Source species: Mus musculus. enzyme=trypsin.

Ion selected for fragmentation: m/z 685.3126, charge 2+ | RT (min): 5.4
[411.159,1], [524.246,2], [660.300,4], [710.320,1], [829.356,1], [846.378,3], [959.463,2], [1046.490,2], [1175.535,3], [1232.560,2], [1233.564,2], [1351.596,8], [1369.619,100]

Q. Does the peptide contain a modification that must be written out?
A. No reportable modification.

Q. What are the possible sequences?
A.
#1 HGESLWNQENR [99%]

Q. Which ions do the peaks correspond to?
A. [(411.159, "b4"), (524.246, "b5"), (660.300, "y5"), (710.320, "b6"), (829.356, "y6-NH3"), (846.378, "y6"), (959.463, "y7"), (1046.490, "y8"), (1175.535, "y9"), (1232.560, "y10"), (1233.564, "y10 M+1"), (1369.619, "prec")]

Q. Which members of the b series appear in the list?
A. b4, b5 and b6.